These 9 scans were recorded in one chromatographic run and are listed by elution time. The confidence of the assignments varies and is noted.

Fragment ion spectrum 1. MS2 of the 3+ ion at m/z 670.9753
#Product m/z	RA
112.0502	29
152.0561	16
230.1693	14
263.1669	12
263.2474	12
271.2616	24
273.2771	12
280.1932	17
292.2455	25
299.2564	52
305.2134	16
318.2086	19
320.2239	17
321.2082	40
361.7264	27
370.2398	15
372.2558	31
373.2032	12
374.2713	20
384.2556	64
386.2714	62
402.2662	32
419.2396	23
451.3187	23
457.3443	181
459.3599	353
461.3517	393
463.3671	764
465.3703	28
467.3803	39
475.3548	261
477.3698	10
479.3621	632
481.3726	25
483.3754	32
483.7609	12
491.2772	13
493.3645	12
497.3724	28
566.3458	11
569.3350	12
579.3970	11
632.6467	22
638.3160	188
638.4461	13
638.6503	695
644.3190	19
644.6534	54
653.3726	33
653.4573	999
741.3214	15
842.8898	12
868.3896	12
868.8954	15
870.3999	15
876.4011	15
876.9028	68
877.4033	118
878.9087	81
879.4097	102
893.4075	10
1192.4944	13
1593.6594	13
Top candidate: (tmtpro)-GEES(ph)EEEDRDK(tmtpro)
How sure: 70%
Neutral mass: 2009.904 Da
Interpreted peaks: y1 (451.3187), y2 (566.3458), y3^2 (361.7264), y4^2 (419.2396), y5^2 (483.7609), b2 (491.2772), precursor-98^3 (638.3160), intact tag (305.2134)

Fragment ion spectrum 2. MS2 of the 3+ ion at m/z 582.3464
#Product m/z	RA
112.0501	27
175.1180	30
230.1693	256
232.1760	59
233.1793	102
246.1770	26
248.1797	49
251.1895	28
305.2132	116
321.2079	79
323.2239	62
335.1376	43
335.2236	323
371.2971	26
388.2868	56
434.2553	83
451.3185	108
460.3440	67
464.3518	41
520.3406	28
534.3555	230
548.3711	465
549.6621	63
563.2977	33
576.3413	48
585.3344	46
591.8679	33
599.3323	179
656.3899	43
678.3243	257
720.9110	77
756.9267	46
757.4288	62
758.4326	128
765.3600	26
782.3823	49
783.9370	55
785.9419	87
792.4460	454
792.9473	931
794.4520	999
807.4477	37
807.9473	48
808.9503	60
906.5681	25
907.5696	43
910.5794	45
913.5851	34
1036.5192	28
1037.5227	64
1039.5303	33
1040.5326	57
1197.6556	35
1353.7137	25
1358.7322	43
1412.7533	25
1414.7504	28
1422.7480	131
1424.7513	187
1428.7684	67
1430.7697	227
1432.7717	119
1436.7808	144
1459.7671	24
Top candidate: (tmtpro)-EEDSK(tmtpro)PK(tmtpro)
How sure: 99%
Explained intensity: 22%; Cleavages seen: 6 of 6; Neutral mass: 1744.017 Da
Interpreted peaks: y1 (451.3185), y2 (548.3711), y4^2 (534.3555), y5^2 (591.8679), y6^2 (656.3899), b1 (434.2553), b2 (563.2977), b3 (678.3243), b4 (765.3600), b5 (1197.6556), b5^2 (599.3323), precursor-18^3 (576.3413), intact tag (305.2132)

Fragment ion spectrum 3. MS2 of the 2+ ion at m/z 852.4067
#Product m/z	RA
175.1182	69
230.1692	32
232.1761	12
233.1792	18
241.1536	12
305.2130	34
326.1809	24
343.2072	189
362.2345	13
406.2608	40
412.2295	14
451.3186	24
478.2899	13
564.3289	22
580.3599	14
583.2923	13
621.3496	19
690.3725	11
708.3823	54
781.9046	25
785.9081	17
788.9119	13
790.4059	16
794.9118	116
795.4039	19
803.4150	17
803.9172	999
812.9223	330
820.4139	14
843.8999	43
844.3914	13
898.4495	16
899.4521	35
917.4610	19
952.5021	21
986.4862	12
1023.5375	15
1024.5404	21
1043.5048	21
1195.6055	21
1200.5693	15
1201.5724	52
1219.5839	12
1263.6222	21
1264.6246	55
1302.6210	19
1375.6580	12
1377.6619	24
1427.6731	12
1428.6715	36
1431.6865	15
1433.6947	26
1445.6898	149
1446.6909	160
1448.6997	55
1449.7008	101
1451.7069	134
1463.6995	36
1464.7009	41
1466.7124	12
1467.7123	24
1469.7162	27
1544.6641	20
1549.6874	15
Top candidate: (tmtpro)-TGTGSPFAGNS(ph)PAR
How sure: 98%
Explained intensity: 17%; Cleavages seen: 8 of 13; Neutral mass: 1702.799 Da
Interpreted peaks: y1 (175.1182), y3 (343.2072), b1 (406.2608), b3 (564.3289), b4 (621.3496), b5 (708.3823), b7 (952.5021), b8 (1023.5375), y3-17 (326.1809), y4-98 (412.2295), y6-98 (583.2923), y9-98 (898.4495), y13-98 (1200.5693), b5-18 (690.3725), b11-98 (1263.6222), precursor-98^2 (803.4150), intact tag (305.2130)

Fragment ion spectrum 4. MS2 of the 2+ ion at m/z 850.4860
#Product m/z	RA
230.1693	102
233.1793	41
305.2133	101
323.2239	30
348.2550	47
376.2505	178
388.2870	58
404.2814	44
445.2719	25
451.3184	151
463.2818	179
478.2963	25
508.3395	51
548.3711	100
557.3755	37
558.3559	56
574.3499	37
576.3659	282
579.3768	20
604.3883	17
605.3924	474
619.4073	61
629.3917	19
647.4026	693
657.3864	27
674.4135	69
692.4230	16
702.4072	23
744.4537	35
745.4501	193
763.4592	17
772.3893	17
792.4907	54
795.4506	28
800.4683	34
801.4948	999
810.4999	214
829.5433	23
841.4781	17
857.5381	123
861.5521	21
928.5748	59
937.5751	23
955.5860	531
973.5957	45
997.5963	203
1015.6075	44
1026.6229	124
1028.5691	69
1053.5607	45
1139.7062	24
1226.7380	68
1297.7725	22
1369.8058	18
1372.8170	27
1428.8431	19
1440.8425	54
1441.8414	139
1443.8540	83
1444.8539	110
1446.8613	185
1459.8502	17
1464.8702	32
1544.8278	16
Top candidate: (tmtpro)-ASLAPLAS(ph)PGK(tmtpro)
How sure: 99%
Explained intensity: 74%; Cleavages seen: 10 of 10; Neutral mass: 1698.957 Da
Interpreted peaks: y1 (451.3184), y2 (508.3395), y3 (605.3924), y4 (772.3893), y7 (1053.5607), b1 (376.2505), b2 (463.2818), b3 (576.3659), b4 (647.4026), b5 (744.4537), b6 (857.5381), b7 (928.5748), y4-98 (674.4135), y5-98 (745.4501), y7-98 (955.5860), y7-98^2 (478.2963), y8-98 (1026.6229), y9-98 (1139.7062), y10-98 (1226.7380), b2-18 (445.2719), b3-18 (558.3559), b4-18 (629.3917), b8-98 (997.5963), a1 (348.2550), a3 (548.3711), a4 (619.4073), a6 (829.5433), precursor-98^2 (801.4948), precursor-18^2 (841.4781), intact tag (305.2133)

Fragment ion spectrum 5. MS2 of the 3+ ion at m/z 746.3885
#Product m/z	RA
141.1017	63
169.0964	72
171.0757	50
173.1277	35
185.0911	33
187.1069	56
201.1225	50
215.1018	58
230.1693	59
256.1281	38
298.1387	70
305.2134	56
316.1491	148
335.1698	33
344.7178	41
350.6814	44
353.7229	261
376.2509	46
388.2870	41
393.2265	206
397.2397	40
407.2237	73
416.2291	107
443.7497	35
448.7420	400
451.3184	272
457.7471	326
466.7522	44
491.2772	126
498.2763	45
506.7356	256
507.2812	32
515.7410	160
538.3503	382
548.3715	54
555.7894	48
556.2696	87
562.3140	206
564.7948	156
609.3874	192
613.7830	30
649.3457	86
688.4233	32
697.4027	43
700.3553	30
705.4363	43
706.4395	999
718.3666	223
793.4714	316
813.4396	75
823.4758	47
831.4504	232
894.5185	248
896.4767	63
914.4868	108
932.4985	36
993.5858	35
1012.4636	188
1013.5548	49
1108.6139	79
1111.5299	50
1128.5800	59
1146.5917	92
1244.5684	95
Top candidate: (tmtpro)-ADASS(ph)LTVDVTSPASK(tmtpro)
How sure: 95%
Explained intensity: 64%; Cleavages seen: 12 of 15; Neutral mass: 2236.144 Da
Interpreted peaks: y1 (451.3184), y2 (538.3503), y3 (609.3874), y4 (706.4395), y4^2 (353.7229), y5 (793.4714), y5^2 (397.2397), y6 (894.5185), y7 (993.5858), y8 (1108.6139), b1 (376.2509), b2 (491.2772), b3 (562.3140), b4 (649.3457), b9 (1244.5684), y4-18 (688.4233), y4-18^2 (344.7178), b5-98 (718.3666), b6-98 (831.4504), b7-98 (932.4985), b7-18 (1012.4636), b8-18 (1111.5299), b9-98 (1146.5917), internal PA-28 (141.1017), internal PA (169.0964), internal TV-28 (173.1277), internal SP (185.0911), internal VD-28 (187.1069), internal TV (201.1225), internal VD (215.1018), internal SPA (256.1281), internal TVD-18 (298.1387), internal TVD (316.1491), intact tag (305.2134)

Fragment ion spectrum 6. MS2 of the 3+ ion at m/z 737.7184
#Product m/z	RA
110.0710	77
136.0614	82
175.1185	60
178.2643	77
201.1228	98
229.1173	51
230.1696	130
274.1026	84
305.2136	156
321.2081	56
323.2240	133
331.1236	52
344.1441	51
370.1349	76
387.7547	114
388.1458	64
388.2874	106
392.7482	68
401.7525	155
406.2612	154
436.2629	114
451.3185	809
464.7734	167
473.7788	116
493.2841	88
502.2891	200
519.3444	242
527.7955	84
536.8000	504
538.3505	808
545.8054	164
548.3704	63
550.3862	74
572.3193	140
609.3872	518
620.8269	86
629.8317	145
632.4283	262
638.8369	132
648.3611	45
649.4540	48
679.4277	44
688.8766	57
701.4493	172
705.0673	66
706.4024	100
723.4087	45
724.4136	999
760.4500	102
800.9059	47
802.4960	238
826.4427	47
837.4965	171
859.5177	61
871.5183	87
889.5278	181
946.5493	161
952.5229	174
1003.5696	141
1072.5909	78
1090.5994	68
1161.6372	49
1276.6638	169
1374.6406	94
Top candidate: (tmtpro)-TLLS(ph)TSGGSADIDASK(tmtpro)
How sure: 85%
Competing matches: (tmtpro)-TLLST(ph)SGGSADIDASK(tmtpro), 10%
Positional isomers that this scan does not fully resolve.
Explained intensity: 60%; Cleavages seen: 9 of 15; Neutral mass: 2210.133 Da
Interpreted peaks for the leading candidate: y1 (451.3185), y2 (538.3505), y3 (609.3872), y4 (724.4136), y5 (837.4965), y6 (952.5229), b1 (406.2612), b2 (519.3444), b3 (632.4283), b11 (1374.6406), y4-18 (706.4024), b4-98 (701.4493), b5-98 (802.4960), b6-98 (889.5278), b7-98 (946.5493), b8-98 (1003.5696), b9-98 (1090.5994), b10-98 (1161.6372), b11-98 (1276.6638), internal DI-28 (201.1228), internal DI (229.1173), internal SAD (274.1026), internal GSAD (331.1236), internal DID (344.1441), intact tag (305.2136)

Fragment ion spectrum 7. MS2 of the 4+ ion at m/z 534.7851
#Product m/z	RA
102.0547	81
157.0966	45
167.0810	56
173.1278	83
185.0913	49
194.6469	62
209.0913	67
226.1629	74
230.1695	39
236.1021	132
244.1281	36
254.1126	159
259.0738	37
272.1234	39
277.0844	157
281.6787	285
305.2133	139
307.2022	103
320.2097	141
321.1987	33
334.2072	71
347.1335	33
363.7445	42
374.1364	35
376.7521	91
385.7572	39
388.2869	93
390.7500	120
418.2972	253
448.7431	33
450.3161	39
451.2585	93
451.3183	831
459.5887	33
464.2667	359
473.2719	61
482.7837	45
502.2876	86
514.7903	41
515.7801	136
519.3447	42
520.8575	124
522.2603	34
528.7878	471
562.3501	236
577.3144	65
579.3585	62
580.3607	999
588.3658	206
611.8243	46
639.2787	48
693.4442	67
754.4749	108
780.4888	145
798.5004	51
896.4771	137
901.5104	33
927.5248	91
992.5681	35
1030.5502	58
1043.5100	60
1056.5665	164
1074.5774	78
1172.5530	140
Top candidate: (tmtpro)-ITS(ph)PLM(ox)EPSSIEK(tmtpro)
How sure: 98%
Explained intensity: 55%; Cleavages seen: 8 of 12; Neutral mass: 2135.111 Da
Interpreted peaks: y1 (451.3183), y1^2 (226.1629), y2 (580.3607), y3 (693.4442), y6^2 (482.7837), b1 (418.2972), b2 (519.3447), b5 (896.4771), b6 (1043.5100), b7 (1172.5530), y2-18 (562.3501), y2-18^2 (281.6787), b3-98 (588.3658), b5-98 (798.5004), b7-98 (1074.5774), internal PS-28 (157.0966), internal PS-18 (167.0810), internal PS (185.0913), internal PSS-18 (254.1126), internal M(ox)E-18 (259.0738), internal PSS (272.1234), internal M(ox)E (277.0844), internal M(ox)EP (374.1364), immonium E (102.0547), intact tag (305.2133)

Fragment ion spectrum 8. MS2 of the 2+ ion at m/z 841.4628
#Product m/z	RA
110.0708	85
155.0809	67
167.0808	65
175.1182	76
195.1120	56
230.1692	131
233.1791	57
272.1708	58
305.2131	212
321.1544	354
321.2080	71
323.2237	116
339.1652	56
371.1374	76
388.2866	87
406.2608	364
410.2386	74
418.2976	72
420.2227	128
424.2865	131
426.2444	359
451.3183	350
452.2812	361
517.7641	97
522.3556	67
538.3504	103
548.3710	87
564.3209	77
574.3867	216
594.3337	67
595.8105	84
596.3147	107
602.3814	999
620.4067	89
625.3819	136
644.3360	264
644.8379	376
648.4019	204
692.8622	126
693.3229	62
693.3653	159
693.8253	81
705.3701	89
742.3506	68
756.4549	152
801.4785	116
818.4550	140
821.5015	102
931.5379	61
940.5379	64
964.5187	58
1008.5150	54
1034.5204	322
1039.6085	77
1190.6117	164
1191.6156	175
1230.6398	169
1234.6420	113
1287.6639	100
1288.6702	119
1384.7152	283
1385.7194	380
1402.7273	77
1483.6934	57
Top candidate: (tmtpro)-FPVPT(ph)YAAK(tmtpro)
How sure: 85%
Competing matches: (tmtpro)-FPVPTY(ph)AAK(tmtpro), 10%
Positional isomers that this scan does not fully resolve.
Explained intensity: 22%; Cleavages seen: 5 of 8; Neutral mass: 1680.911 Da
Interpreted peaks for the leading candidate: y1 (451.3183), y2 (522.3556), y4 (756.4549), y6 (1034.5204), y6^2 (517.7641), y8 (1230.6398), b1 (452.2812), b3 (648.4019), a1 (424.2865), a3 (620.4067), intact tag (305.2131)

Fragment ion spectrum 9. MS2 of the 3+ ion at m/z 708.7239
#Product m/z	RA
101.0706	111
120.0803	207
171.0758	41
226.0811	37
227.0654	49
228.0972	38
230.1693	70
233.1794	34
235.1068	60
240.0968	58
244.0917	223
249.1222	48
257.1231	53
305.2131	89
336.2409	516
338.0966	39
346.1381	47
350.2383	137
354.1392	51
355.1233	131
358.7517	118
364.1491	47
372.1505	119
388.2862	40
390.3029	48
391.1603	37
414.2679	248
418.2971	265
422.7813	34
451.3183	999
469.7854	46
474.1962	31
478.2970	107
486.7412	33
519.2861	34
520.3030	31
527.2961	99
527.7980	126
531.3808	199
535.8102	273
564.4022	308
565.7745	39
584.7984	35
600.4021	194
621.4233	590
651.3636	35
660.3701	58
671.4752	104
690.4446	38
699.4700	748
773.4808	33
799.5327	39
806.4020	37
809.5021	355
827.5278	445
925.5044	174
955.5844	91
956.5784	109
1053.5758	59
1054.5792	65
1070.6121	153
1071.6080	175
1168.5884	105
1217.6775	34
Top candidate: (tmtpro)-LLS(ph)VQQDFTSGLK(tmtpro)
How sure: 99%
Explained intensity: 71%; Cleavages seen: 8 of 12; Neutral mass: 2123.150 Da
Interpreted peaks: y1 (451.3183), y2 (564.4022), y3 (621.4233), y5 (809.5021), y6 (956.5784), b1 (418.2971), b2 (531.3808), b5 (925.5044), b7 (1168.5884), y4-18 (690.4446), y6-18^2 (469.7854), y7-17 (1054.5792), y7-18^2 (527.2961), b3-98 (600.4021), b4-98 (699.4700), b5-98 (827.5278), b6-98 (955.5844), b7-98 (1070.6121), b8-98 (1217.6775), a1 (390.3029), internal QD (244.0917), internal FT (249.1222), internal QQ (257.1231), internal DFT-18 (346.1381), internal DFT (364.1491), internal QQD (372.1505), internal QDF (391.1603), immonium Q (101.0706), immonium F (120.0803), intact tag (305.2131), y7-18^2 isotope (527.7980), b7-98 isotope (1071.6080)

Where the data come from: Phosphoproteomics runs (pSer/pThr/pTyr) of TMT-labelled multiplexed samples, acquired in several TMT batches, each fractionated before LC-MS. Enzymatic digestion was performed using trypsin. Fragmentation used: HCD.